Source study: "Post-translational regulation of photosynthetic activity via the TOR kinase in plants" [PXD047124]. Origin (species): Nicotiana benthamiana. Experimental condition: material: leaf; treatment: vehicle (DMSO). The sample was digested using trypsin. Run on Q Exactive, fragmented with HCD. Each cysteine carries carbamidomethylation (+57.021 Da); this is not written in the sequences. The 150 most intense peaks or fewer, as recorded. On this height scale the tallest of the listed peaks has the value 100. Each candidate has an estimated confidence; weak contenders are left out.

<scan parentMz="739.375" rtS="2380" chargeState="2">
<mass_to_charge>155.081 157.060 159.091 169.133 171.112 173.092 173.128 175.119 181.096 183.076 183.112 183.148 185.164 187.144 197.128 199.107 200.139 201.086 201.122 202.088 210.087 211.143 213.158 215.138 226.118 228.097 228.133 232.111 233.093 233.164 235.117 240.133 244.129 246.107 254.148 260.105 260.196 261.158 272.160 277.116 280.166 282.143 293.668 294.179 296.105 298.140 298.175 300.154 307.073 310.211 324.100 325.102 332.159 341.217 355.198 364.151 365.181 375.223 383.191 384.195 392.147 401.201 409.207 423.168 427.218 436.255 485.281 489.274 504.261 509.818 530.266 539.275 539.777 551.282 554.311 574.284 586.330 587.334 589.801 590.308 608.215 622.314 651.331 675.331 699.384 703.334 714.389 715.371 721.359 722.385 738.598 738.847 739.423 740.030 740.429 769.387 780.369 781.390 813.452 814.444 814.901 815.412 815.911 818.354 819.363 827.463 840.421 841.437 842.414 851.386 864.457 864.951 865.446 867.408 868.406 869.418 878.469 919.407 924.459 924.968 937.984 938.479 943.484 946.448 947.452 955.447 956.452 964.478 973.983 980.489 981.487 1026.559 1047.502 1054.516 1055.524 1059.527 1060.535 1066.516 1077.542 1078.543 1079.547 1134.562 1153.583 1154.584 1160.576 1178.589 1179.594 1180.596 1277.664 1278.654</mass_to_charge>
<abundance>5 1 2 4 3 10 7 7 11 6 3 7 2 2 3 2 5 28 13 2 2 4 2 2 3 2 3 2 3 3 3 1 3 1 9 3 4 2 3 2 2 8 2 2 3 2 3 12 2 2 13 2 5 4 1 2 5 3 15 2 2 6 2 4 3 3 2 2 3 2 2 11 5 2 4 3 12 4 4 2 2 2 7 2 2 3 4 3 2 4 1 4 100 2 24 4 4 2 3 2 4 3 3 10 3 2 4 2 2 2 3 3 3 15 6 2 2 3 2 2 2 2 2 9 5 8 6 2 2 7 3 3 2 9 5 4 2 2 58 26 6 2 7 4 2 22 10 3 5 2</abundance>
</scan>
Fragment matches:
* 260.20 = y2
* 375.22 = y3
* 504.26 = y4
* 651.33 = y5
* 780.37 = y6
* 867.41 = y7
* 980.49 = y8
* 1077.54 = y9
* 539.28 = y9++
* 1178.59 = y10
* 589.80 = y10++
* 1277.66 = y11
* 201.09 = b2
* 300.15 = b3
* 401.20 = b4
* 1059.53 = y9-H2O
* 530.27 = y9-H2O++
* 1160.58 = y10-H2O
* 183.08 = b2-H2O
* 282.14 = b3-H2O
* 383.19 = b4-H2O
* 173.09 = a2
* 272.16 = a3
* 171.11 = int. AV
* 173.13 = int. VT-CO
* 181.10 = int. TP-H2O
* 183.11 = int. VT-H2O
* 183.15 = int. PL-CO
* 199.11 = int. TP
* 201.12 = int. VT
* 211.14 = int. PL
* 244.13 = int. DK
* 277.12 = int. EF
* 280.17 = int. VTP-H2O
* 298.18 = int. VTP
* 364.15 = int. SEF
* 427.22 = int. PLSE
* 574.28 = int. PLSEF
* 202.09 = b2 iso1
* 384.20 = b4-H2O iso1
* 539.78 = y9++ iso1
* 590.31 = y10++ iso1
* 868.41 = y7 iso1
* 981.49 = y8 iso1
* 1060.54 = y9-H2O iso1
* 1078.54 = y9 iso1
* 1079.55 = y9 iso2
* 1179.59 = y10 iso1
* 1180.60 = y10 iso2
Plausible peptides:
1. Q[Deamidated]AVTPLSEFEDKL	confident, 99%
PTMs: deamidation on Q1
Matched intensity: 45%
Bonds covered: 10 of 12
Precursor neutral mass: 1476.735 Da
Stretches of unproven order: Q1-A2, K12-L13